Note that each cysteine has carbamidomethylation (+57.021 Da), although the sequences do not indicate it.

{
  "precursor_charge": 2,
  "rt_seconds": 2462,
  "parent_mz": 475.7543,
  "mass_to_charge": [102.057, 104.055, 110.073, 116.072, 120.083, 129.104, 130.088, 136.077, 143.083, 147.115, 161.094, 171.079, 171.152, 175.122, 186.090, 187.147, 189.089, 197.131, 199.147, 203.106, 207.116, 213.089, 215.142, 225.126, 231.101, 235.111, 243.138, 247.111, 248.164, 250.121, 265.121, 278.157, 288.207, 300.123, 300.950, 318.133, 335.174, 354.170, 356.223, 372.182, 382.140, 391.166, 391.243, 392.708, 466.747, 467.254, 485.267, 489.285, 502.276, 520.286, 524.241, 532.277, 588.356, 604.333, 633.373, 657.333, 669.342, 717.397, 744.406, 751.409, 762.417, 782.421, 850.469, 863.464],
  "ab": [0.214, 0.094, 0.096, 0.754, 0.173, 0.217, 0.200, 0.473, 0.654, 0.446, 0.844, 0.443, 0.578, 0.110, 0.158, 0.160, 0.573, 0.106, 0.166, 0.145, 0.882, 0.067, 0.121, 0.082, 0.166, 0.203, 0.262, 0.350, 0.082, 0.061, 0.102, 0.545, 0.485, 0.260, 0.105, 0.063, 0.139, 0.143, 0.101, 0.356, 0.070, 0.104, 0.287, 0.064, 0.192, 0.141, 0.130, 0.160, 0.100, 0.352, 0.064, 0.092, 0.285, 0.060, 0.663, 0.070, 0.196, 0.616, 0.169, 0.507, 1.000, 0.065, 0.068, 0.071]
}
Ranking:
1. STEIEIMK | 0.99
Monoisotopic mass: 949.4790 Da
Precursor error: +15.8 ppm
Share of listed intensity explained: 45%
Source protein: Cell division protein FtsX (ftsX, A0AAW9JT47)
Taxon: Carnobacterium maltaromaticum
Precursor neutral mass: 949.494 Da
Residues the ladder does not order: none
Peak labels:
m/z 147.12: y1
m/z 278.16: y2
m/z 391.24: y3
m/z 520.29: y4
m/z 633.37: y5
m/z 762.42: y6
m/z 863.46: y7
m/z 189.09: b2
m/z 318.13: b3
m/z 129.10: y1-H2O
m/z 130.09: y1-NH3
m/z 502.28: y4-H2O
m/z 744.41: y6-H2O
m/z 171.08: b2-H2O
m/z 300.12: b3-H2O
m/z 161.09: a2
m/z 466.75: precursor-H2O^2+
m/z 354.17: int EIE-H2O
m/z 356.22: int IEI
m/z 372.18: int EIE
m/z 485.27: int EIEI
m/z 102.06: E immonium
m/z 104.06: M immonium

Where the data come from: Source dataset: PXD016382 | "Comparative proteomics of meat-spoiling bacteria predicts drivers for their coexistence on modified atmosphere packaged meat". Sample details: material: bacterial cells; medium: meat simulation medium; time: exponential growth phase. Enzyme used for proteolysis: trypsin. Spectra were acquired by HCD fragmentation; the instrument was Q Exactive HF-X.